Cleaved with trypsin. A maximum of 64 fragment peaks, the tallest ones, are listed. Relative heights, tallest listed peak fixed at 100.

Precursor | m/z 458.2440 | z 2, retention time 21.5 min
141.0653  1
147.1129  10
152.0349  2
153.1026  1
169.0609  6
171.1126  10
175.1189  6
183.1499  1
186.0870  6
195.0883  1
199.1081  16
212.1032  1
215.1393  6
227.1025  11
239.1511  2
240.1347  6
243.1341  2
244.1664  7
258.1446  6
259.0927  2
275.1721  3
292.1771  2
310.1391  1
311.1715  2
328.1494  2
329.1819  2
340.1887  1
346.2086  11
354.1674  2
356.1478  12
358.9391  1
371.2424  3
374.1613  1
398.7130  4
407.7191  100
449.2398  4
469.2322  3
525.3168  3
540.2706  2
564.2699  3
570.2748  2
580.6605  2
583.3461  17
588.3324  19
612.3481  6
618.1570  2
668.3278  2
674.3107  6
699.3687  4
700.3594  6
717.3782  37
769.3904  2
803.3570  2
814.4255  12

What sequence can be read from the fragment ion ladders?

With m/z 458.2440 and charge 2+, the precursor has a neutral mass of 914.473 Da.

y series | from C-terminus | start H2O + H+ (19.018):
y1 147.1129: +128.0951 = K
y2 275.1721: +128.0592 = Q
y3 346.2086: +71.0365 = A
y5 588.3324: +242.1238 = tentatively E + L/I, or K + N, order unknown
y6 717.3782: +129.0458 = E
y7 814.4255: +97.0473 = P
Subtract the last y ion from the whole peptide (MH+): 101.06 = T

b series (read from the N-terminus; start 1.007, a proton):
b2 199.1081: +198.1008 = tentatively P + T, order unknown
b3 328.1494: +129.0413 = E
b5 570.2748: +242.1254 = tentatively E + L/I, or K + N, order unknown
Going from the last b ion to the whole peptide (MH+ minus water): 327.20 = residues left unassigned

These steps get as far as TPE[242.1254]AQK, leaving the gaps open.

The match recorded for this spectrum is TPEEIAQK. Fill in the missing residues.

Gap 242.1254 -> EI (242.127)
The peptide's calculated mass is 914.471 Da.

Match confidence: almost certain, 99%
Peak assignments:
| m/z | ion |
|---|---|
| 147.1129 | y1 |
| 275.1721 | y2 |
| 346.2086 | y3 |
| 588.3324 | y5 |
| 717.3782 | y6 |
| 814.4255 | y7 |
| 407.7191 | y7++ |
| 199.1081 | b2 |
| 328.1494 | b3 |
| 570.2748 | b5 |
| 258.1446 | y2-NH3 |
| 329.1819 | y3-NH3 |
| 699.3687 | y6-H2O |
| 700.3594 | y6-NH3 |
| 398.7130 | y7-H2O++ |
| 310.1391 | b3-H2O |
| 171.1126 | a2 |
| 449.2398 | parent-H2O++ |
| 215.1393 | internal EI-CO |
| 227.1025 | internal PE |
| 243.1341 | internal EI |
| 259.0927 | internal EE |
| 356.1478 | internal PEE |
| 469.2322 | internal PEEI |
| 540.2706 | internal PEEIA |
| 668.3278 | internal PEEIAQ |